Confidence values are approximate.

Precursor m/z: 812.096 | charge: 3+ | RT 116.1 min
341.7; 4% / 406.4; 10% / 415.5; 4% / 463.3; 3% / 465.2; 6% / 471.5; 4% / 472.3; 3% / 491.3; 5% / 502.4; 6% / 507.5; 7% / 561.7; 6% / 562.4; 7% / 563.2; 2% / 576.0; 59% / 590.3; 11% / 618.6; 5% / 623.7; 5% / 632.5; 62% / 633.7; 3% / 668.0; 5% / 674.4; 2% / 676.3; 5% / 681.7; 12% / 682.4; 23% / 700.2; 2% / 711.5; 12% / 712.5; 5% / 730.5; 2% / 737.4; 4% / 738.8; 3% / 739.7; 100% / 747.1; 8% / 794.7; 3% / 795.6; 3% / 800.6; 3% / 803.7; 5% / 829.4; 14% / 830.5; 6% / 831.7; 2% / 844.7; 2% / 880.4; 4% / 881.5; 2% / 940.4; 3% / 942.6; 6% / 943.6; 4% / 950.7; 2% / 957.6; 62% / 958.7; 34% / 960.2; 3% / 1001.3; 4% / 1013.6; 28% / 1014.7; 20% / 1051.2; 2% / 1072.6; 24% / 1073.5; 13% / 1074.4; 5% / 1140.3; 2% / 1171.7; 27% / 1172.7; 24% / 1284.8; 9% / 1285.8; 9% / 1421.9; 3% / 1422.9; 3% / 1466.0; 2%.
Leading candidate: (tmt)-GTNPTEIAHLVDPLANQVC(cam)R
Conf.: 99%
Modified residues: a TMT 6/10/11-plex tag on the N-terminus and carbamidomethylation on C19; Formula: C101[13C]4H173N30[15N]O33S; Intensity explained: 78%; Cleavages seen: 12 of 19; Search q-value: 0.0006; Order not shown by the fragments: G1-N3, P4-E6, P13-L14, V18-R20
Fragment annotation:
ion	m/z
b12²⁺	739.7
y8	957.6
b10²⁺	632.5
b9²⁺	576.0
y8+i	958.7
b8	1013.6
y10	1171.7
y10+i	1172.7
y9	1072.6
b8+i	1014.7
b6	829.4
y9+i	1073.5
b11²⁺	681.7
y12²⁺	711.5
y11	1284.8
y11+i	1285.8
y13²⁺	747.1
y4	562.4
b6+i	830.5
b3	502.4
b7	942.6
y14²⁺	803.7
y5	676.3
b17²⁺	1001.3
b7+i	943.6
y12	1421.9
y12+i	1422.9
b14²⁺	844.7

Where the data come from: Organism of origin: Paratrimastix pyriformis. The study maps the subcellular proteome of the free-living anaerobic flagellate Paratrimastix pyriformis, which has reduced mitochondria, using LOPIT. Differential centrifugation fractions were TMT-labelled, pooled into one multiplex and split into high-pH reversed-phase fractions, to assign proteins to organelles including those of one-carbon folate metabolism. Recorded for this sample: material: cells; tmt channels: differential centrifugation subcellular fractions (LOPIT). Peptides were produced with trypsin as the protease. The spectra come from Orbitrap Fusion, and fragmentation was by CID. The fragment scans are low resolution (about ±0.5 m/z).